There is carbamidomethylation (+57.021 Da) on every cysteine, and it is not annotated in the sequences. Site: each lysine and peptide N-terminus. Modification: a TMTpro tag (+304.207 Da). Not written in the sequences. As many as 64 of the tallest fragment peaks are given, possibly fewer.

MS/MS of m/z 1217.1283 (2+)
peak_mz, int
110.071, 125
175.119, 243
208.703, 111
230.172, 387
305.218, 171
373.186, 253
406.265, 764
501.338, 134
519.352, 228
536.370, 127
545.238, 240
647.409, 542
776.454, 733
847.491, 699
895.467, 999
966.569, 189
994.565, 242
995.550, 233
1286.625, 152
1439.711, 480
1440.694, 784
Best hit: TLQEAFPGAFGDLYTQNTR
ID confidence: 90%
Modifications: only the fixed ones
Elemental formula: C103[13C]7H166N26[15N]2O34
Calculated monoisotopic mass: 2432.2297 Da
Share of listed intensity explained: 76%
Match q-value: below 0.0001
Taxon: Mus musculus
Observed mass: 2432.242 Da
Fragment matches: [(175.119, "y_1"), (305.218, "cleaved tag"), (373.186, "y_3-NH3"), (406.265, "b_1"), (501.338, "b_2-H2O"), (519.352, "b_2"), (545.238, "int. PGAFGD"), (647.409, "b_3"), (776.454, "b_4"), (847.491, "b_5"), (895.467, "y_7"), (966.569, "a_6"), (994.565, "b_6"), (1439.711, "y_13")]

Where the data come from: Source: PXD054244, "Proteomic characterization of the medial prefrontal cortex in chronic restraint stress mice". The biological material was derived from Mus musculus. Sample conditions: material: medial prefrontal cortex. Enzymatic digestion was performed using trypsin. Instrument = Orbitrap Fusion Lumos.